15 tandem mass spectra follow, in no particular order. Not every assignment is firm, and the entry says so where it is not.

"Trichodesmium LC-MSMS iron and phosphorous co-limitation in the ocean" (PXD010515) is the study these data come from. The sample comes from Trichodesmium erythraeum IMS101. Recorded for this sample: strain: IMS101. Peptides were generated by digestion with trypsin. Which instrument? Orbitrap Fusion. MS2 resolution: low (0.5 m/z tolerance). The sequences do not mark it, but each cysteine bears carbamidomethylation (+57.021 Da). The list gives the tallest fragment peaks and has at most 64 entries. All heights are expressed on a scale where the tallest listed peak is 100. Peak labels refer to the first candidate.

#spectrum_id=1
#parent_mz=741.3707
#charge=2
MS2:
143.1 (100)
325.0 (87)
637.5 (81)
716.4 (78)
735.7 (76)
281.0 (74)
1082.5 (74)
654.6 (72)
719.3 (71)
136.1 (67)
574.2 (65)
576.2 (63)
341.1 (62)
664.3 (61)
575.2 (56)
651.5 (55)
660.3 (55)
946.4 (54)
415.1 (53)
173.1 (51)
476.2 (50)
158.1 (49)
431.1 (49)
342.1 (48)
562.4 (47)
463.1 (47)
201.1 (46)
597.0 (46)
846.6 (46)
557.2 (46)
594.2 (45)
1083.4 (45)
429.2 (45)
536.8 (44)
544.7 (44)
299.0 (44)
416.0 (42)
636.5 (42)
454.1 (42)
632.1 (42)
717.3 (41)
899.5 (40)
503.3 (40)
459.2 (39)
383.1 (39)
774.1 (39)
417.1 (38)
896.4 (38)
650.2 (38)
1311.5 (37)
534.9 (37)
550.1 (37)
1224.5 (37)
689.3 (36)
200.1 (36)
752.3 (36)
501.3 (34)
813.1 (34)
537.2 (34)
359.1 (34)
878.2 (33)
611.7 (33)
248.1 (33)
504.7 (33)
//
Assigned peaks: 173.1 a2, 201.1 b2, 431.1 b4, 574.2 y5, 1082.5 b10, 1083.4 b10 13C
Candidates, best first: {"SLDDLNHLSSPQR": "probable"}
PTMs: none | Bonds covered: 4 of 12 | Observed mass: 1480.727 Da

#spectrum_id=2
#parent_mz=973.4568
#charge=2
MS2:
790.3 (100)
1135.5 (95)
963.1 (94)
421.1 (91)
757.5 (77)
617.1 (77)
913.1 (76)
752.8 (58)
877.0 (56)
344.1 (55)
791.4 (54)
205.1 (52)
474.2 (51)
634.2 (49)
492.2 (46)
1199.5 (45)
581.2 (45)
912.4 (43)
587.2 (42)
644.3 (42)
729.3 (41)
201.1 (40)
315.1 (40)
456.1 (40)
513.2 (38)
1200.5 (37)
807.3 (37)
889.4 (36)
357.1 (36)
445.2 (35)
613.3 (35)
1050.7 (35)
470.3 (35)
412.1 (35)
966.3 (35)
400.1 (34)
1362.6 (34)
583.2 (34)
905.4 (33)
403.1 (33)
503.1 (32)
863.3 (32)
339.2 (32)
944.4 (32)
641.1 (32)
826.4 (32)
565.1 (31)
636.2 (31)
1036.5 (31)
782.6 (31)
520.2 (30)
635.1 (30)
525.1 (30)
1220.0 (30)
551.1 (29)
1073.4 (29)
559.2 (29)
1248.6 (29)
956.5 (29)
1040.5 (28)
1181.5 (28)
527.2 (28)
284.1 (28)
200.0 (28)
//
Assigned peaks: 205.1 b2, 403.1 b4-H2O, 421.1 b4, 445.2 y8^2+, 520.2 b5, 634.2 b6 or y5, 729.3 b7-H2O, 790.3 y7, 791.4 y7 13C, 889.4 y8, 1036.5 y9, 1040.5 b9-NH3, 1181.5 y10-H2O, 1199.5 y10, 1200.5 y10 13C
Candidates, best first: {"M[Oxidation]GTDVNIYM[Oxidation]VGVQEMVK": "confident"}
PTMs: oxidation on M1 and oxidation on M9 | Bonds covered: 7 of 16 | Observed mass: 1944.899 Da

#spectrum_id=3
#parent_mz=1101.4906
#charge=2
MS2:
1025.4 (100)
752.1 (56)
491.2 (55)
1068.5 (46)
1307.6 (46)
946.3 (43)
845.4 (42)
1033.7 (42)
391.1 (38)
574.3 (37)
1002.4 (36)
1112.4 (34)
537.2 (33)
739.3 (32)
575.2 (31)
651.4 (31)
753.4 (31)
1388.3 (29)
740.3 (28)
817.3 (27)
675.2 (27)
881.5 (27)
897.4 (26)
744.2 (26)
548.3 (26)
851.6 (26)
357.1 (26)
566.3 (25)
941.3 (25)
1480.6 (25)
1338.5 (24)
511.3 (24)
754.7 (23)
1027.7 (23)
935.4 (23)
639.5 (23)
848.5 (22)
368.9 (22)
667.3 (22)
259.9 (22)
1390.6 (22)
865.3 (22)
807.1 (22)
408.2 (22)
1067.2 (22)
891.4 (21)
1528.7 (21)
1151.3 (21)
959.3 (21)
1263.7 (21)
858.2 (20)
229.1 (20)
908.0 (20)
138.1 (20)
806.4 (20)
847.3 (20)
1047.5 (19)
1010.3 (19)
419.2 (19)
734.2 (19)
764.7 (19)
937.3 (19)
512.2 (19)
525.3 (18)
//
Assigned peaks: 357.1 b3-H2O, 491.2 y4, 667.3 b5, 739.3 y6, 891.4 y8-H2O, 1010.3 y9
Candidates, best first: {"LNM[Oxidation]EYFNYTTGLTM[Oxidation]TNEK": "probable"}
PTMs: oxidation on M3 and oxidation on M14 | Bonds covered: 4 of 17 | Observed mass: 2200.967 Da

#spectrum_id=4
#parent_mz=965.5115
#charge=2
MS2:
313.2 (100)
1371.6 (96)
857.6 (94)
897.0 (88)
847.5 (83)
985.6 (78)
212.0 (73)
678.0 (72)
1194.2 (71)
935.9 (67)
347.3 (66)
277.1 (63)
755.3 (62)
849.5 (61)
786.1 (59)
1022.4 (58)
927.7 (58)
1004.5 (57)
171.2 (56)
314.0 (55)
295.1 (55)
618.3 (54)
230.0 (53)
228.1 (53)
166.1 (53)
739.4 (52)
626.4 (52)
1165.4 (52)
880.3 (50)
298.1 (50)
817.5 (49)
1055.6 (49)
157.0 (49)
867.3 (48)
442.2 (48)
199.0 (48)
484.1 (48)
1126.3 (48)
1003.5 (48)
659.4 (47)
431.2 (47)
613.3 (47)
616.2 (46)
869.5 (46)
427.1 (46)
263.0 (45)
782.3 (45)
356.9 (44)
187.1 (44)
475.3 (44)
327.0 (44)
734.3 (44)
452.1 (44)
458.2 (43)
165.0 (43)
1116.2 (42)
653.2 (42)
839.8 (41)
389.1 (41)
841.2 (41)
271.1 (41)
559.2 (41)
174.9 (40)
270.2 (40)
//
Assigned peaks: 458.2 b4, 559.2 b5, 659.4 y7, 847.5 y9, 1003.5 y11, 1371.6 y15
Candidates, best first: {"VM[Oxidation]PNTPATVGVGMSAIALGK": "probable"}
PTMs: oxidation on M2 | Bonds covered: 5 of 19 | Observed mass: 1929.008 Da

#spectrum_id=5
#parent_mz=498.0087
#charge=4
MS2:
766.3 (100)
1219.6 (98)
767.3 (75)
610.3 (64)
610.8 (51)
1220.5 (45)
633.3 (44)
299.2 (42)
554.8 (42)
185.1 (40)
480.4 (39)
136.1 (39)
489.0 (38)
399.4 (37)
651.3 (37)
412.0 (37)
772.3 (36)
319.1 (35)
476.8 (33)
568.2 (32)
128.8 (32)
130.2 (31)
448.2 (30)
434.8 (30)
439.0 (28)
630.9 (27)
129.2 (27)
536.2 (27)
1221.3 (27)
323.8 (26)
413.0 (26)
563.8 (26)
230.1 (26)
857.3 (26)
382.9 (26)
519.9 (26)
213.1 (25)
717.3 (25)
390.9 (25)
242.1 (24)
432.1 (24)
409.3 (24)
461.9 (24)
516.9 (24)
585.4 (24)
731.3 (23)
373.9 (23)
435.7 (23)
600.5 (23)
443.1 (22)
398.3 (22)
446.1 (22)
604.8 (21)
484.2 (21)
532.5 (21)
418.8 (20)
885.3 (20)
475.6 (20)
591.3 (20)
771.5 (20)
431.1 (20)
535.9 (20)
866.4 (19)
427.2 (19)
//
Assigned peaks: 129.2 y1-H2O, 185.1 a2, 213.1 b2, 230.1 y2-H2O, 299.2 a3, 432.1 y4-NH3, 516.9 y14^3+, 536.2 y5, 610.3 y11^2+, 630.9 y17^3+, 651.3 y6, 731.3 y13^2+, 766.3 y7, 1219.6 y11, 1220.5 y11 13C
Candidates, best first: {"VINDSLKPDIKDDSNSTK": "confident"}
PTMs: none | Bonds covered: 8 of 17 | Observed mass: 1988.006 Da

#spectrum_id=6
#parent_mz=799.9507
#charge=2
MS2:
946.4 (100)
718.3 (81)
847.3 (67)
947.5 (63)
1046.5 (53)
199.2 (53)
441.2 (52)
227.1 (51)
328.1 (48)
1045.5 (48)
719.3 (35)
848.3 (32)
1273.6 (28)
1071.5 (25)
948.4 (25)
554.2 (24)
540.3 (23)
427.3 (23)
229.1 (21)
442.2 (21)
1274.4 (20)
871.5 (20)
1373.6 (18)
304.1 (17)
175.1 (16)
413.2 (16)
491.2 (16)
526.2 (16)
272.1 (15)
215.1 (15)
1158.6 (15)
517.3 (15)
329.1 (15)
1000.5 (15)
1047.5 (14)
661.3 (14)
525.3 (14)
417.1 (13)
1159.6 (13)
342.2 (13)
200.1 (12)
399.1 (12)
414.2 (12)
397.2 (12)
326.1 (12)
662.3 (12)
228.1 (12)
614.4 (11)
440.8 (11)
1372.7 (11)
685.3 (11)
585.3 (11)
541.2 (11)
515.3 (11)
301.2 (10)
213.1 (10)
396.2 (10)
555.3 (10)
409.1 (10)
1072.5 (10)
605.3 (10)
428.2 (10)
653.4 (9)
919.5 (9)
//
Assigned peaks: 175.1 y1, 199.2 a2, 227.1 b2, 326.1 b3, 413.2 a4, 441.2 b4, 442.2 b4 13C, 491.2 y4, 554.2 b5, 555.3 b5 13C, 653.4 b6, 661.3 y6, 718.3 y7, 719.3 y7 13C, 847.3 y8, 848.3 y8 13C, 946.4 y9, 947.5 y9 13C, 1045.5 y10, 1158.6 y11, 1159.6 y11 13C, 1273.6 y12, 1274.4 y12 13C, 1372.7 y13
Candidates, best first: {"LIVDLVVEGGLANMR": "confident"}
PTMs: none | Bonds covered: 10 of 14 | Observed mass: 1597.887 Da

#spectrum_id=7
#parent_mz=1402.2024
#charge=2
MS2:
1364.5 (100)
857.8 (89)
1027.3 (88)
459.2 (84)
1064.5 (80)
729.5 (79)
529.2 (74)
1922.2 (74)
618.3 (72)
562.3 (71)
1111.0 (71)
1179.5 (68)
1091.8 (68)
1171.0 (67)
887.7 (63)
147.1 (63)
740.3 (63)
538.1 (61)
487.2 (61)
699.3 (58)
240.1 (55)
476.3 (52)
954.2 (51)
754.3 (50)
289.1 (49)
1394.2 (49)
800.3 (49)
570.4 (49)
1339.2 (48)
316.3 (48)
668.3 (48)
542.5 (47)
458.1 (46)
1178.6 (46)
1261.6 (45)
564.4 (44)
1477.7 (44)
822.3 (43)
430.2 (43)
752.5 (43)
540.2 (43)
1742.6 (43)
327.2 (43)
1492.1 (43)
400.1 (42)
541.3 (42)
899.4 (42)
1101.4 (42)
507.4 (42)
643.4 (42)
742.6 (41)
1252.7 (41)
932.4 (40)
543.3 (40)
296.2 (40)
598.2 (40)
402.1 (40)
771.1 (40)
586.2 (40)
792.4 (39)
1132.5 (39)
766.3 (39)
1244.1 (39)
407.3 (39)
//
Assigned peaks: 147.1 y1, 327.2 y3-H2O, 459.2 y4, 487.2 b4, 586.2 b5, 699.3 b6-H2O, 1132.5 y10, 1261.6 y11
Candidates, best first: {"QTEQVMANLEAILTEANTNWSNVVK": "probable"}
PTMs: none | Bonds covered: 6 of 24 | Observed mass: 2802.390 Da

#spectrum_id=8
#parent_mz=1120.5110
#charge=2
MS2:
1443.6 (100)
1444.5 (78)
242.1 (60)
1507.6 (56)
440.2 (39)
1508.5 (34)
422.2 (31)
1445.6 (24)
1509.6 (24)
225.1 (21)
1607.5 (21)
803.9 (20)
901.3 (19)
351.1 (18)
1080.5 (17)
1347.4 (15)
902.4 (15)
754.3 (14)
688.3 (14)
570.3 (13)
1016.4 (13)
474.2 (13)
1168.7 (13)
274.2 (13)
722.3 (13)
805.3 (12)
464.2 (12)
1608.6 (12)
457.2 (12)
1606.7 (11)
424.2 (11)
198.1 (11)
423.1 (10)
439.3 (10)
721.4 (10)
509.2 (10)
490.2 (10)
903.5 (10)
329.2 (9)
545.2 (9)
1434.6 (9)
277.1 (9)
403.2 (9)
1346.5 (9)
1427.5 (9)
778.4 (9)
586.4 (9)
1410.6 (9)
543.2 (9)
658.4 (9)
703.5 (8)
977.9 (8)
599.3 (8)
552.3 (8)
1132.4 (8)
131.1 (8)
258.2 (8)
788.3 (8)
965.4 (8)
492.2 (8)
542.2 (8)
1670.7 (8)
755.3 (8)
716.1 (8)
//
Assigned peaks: 225.1 b2-NH3, 242.1 b2, 274.2 y2, 403.2 y3, 542.2 a6, 552.3 b6-H2O, 570.3 b6, 722.3 y6, 754.3 y13^2+, 965.4 y8, 1080.5 y9, 1132.4 a11, 1410.6 y12, 1507.6 y13, 1508.5 y13 13C, 1670.7 y14
Candidates, best first: {"IQLGSAYPSQDDNEATM[Oxidation]EVR": "probable"}
PTMs: oxidation on M17 | Bonds covered: 9 of 19 | Observed mass: 2239.007 Da

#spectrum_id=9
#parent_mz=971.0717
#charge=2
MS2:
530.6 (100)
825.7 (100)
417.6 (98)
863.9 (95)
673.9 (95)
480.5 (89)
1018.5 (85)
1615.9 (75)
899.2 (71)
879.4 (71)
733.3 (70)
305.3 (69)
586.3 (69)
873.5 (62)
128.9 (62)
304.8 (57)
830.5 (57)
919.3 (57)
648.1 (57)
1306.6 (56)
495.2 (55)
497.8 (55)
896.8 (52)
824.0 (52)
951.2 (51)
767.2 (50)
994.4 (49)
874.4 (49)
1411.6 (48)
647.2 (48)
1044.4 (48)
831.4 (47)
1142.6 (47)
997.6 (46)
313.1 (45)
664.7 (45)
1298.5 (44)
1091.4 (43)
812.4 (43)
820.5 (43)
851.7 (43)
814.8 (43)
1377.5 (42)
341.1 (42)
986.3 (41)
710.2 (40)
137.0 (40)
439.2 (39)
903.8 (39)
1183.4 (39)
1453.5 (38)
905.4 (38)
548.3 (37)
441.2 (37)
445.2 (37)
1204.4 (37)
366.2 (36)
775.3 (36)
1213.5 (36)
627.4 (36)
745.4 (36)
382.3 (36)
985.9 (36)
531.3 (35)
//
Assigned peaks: 873.5 y9, 1142.6 y12, 1615.9 y17
Candidates, best first: {"VLIPAAFSGIVGGVMLALGR": "possible"}
Observed mass: 1940.129 Da

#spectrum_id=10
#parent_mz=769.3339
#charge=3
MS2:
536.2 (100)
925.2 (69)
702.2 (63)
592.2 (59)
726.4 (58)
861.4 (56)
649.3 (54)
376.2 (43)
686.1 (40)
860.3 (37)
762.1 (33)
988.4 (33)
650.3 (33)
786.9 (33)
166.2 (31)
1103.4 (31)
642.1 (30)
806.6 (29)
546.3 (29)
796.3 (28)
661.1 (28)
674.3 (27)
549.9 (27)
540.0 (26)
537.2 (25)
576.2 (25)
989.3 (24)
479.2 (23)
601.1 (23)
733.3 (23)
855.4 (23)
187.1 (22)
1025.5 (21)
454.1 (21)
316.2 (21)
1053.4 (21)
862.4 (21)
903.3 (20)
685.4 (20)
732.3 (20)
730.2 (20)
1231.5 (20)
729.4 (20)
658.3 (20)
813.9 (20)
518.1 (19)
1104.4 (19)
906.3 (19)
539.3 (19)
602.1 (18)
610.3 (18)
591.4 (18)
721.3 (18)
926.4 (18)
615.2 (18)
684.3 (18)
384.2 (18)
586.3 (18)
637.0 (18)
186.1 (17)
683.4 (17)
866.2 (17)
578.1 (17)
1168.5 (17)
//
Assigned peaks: 376.2 y4, 479.2 b4-H2O, 536.2 y5, 537.2 y5 13C, 610.3 b5, 649.3 y6, 721.3 b6-H2O, 796.3 y7, 855.4 a8, 906.3 y8-H2O
Candidates, best first: {"VM[Oxidation]SYIESGQQDGAQM[Oxidation]LCGGSR": "probable"}
PTMs: oxidation on M2 and oxidation on M15 | Bonds covered: 5 of 20 | Observed mass: 2304.980 Da

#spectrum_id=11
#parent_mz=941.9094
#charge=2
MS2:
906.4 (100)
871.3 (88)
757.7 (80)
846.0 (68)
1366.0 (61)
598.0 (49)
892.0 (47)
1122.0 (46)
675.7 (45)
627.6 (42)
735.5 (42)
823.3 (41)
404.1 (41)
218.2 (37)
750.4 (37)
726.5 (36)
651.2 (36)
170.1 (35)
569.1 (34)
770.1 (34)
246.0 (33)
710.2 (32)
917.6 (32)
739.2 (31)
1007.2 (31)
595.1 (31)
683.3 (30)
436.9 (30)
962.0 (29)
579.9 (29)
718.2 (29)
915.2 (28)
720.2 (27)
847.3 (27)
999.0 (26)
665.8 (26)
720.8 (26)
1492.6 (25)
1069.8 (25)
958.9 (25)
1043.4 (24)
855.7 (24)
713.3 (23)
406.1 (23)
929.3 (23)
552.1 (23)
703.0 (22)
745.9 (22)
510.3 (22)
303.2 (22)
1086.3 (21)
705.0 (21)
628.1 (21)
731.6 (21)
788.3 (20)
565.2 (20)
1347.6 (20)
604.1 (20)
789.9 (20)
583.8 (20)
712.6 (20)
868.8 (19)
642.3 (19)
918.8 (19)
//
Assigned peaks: 218.2 y2, 246.0 b2, 303.2 b3, 404.1 b4, 510.3 y4, 703.0 b7
Candidates, best first: {"NMGTSPDELANQDYEAK": "probable"}
PTMs: none | Bonds covered: 6 of 16 | Observed mass: 1881.804 Da

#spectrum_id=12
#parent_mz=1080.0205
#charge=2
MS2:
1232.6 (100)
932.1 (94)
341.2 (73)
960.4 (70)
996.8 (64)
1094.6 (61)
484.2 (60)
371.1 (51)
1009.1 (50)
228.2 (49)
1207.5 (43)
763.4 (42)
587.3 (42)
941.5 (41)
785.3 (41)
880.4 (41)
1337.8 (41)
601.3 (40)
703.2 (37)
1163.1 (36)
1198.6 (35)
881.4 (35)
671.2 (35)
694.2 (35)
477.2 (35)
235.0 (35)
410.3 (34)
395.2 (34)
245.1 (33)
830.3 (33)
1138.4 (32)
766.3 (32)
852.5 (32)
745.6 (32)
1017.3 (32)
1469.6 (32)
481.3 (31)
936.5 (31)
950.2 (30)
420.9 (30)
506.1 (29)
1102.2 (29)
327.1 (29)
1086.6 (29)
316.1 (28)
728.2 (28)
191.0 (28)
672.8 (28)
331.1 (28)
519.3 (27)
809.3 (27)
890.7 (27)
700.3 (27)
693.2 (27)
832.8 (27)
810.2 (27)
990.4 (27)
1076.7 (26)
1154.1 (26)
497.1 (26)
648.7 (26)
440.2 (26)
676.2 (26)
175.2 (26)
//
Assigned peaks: 175.2 y1, 228.2 b2, 341.2 b3
Candidates, best first: {"QVIPCHFDAPIQASGSEFR": "probable"}
PTMs: only the fixed ones | Bonds covered: 3 of 18 | Observed mass: 2158.026 Da

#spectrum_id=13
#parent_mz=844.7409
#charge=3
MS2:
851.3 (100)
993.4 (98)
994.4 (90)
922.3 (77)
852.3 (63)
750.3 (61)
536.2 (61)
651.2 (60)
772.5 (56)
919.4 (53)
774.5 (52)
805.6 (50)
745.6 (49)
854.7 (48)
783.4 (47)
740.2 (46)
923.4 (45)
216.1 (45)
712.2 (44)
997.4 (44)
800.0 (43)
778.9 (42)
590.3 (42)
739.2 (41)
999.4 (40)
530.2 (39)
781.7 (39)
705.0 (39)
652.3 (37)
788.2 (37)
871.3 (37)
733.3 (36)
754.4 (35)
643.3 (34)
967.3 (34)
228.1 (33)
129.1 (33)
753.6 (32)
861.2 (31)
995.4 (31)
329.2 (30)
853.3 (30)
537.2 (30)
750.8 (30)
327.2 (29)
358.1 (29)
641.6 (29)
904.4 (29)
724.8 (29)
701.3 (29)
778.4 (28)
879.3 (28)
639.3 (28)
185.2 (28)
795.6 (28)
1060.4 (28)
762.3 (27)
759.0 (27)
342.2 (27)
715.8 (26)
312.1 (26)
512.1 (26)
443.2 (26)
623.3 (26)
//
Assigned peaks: 216.1 b2, 312.1 b3-NH3, 329.2 b3, 358.1 y3-H2O, 512.1 b5-H2O, 530.2 b5, 536.2 y4, 643.3 b6, 651.2 y5, 750.3 y6, 851.3 y7, 852.3 y7 13C, 871.3 b8, 904.4 y8-H2O, 922.3 y8, 923.4 y8 13C, 993.4 y9, 999.4 b20^2+
Candidates, best first: {"SQISNINNPITNSGVAATVDCNSR": "probable"}
PTMs: only the fixed ones | Bonds covered: 11 of 23 | Observed mass: 2531.201 Da

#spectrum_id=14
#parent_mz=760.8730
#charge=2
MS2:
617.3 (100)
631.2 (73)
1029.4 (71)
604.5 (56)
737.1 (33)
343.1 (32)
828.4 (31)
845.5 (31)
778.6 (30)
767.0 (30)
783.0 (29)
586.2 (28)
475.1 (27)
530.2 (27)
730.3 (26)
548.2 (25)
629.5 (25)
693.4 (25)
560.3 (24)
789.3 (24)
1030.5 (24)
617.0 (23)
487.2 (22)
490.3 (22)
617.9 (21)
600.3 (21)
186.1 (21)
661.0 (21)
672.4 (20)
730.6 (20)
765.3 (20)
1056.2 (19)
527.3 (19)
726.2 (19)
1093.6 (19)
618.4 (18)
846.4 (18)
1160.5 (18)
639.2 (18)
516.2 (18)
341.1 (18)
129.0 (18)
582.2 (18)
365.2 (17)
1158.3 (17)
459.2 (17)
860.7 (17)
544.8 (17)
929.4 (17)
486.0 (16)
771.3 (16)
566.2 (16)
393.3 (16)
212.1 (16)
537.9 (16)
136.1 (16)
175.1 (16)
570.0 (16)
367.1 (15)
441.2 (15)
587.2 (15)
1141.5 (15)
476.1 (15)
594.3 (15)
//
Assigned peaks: 175.1 y1, 186.1 b2, 343.1 y3-NH3, 560.3 y5, 600.3 y6-NH3, 617.3 y6, 730.3 y7, 828.4 y8-NH3, 845.5 y8, 846.4 y8 13C, 1093.6 y10
Candidates, best first: {"ANLETM[Oxidation]DIGSLNAR": "confident"}
PTMs: oxidation on M6 | Bonds covered: 7 of 13 | Observed mass: 1519.731 Da

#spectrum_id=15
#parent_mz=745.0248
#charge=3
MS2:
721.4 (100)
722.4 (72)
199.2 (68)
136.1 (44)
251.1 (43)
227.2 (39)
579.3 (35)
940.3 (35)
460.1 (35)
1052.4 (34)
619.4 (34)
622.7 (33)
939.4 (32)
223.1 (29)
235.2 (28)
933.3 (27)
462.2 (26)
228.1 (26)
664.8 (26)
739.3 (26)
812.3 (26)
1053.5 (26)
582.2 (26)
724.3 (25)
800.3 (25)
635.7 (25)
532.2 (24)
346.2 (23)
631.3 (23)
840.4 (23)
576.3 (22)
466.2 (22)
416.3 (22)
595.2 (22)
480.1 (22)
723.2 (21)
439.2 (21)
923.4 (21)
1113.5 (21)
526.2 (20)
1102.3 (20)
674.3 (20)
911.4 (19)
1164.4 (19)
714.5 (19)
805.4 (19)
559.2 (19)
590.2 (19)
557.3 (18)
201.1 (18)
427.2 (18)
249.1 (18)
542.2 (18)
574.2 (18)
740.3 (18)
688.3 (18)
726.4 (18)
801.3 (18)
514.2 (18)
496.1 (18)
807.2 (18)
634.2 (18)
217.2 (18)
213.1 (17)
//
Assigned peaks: 249.1 a2, 346.2 a3, 427.2 b4-H2O, 514.2 b5-H2O, 532.2 b5, 595.2 b11^2+, 631.3 b6, 664.8 y11^2+, 688.3 y5, 739.3 prec-H2O^3+, 1052.4 y18^2+
Candidates, best first: {"EFPASVQM[Oxidation]PEGENLQQVWK": "probable"}
PTMs: oxidation on M8 | Bonds covered: 6 of 18 | Observed mass: 2232.053 Da